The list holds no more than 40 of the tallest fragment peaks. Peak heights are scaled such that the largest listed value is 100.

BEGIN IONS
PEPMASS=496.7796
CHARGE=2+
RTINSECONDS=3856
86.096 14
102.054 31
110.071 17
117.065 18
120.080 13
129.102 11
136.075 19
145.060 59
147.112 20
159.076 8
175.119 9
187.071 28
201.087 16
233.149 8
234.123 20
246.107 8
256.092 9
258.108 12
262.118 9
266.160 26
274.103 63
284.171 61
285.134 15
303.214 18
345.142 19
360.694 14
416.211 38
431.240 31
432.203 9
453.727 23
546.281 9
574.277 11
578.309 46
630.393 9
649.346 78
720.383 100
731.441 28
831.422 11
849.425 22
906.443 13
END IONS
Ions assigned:
ion	m/z
y1+ +R	175.12
y2+ +K	303.21
y5+ +LVD	630.39
y6+ +T	731.44
b2+ +NF	262.12
y7-NH3++	431.24
a2+	234.12
L/I immonium	86.10
F immonium	120.08
Best hit: NFTLVDKR - strong, 95%
Mods: none | Molecular formula: C44H73N13O13 | Calculated mass: 991.5451 Da | Cleavages seen: 4 of 7 | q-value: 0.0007
Probably co-isolated: SGEAAFFHK [z=2] - b2+ 145.06, y1+ 147.11, b3+ 274.10, y2+ 284.17, b4+ 345.14, y4+ 578.31, y5+ 649.35, y6+ 720.38, y7+ 849.43, y8+ 906.44

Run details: Sample details: organism: Saccharomyces cerevisiae. Cleaved with trypsin. Ions fragmented via HCD.